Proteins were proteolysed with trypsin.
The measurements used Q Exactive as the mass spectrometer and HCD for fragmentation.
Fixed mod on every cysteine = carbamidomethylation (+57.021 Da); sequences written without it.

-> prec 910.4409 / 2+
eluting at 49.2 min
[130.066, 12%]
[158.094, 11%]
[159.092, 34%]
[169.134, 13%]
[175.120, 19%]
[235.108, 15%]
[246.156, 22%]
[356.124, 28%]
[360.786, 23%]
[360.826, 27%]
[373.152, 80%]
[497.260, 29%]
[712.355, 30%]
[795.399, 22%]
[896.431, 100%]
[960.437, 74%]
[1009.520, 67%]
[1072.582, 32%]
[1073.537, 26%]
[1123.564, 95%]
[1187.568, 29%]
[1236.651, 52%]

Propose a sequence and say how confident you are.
{"WADFLNLTM(ox)NTNHAR": "99%"}

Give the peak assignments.
y10-CH4SO 1123.564 | b3 373.152 | y8 960.437 | y9-CH4SO 1009.520 | y11-CH4SO 1236.651 | immonium W 159.092 | y6 712.355 | y4 497.260 | y10 1187.568 | y9 1073.537 | y2 246.156 | y1 175.120 | y1-NH3 158.094

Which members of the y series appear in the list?
y1, y2, y4, y6, y8, y9 and y10.

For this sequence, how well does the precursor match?
Calculated m/z: 910.4309; error: +11.0 ppm.

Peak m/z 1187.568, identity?
The ion at m/z 1187.568 is y10, corresponding to the last 10 residues (NLTMNTNHAR), charge 1+.

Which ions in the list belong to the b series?
b3.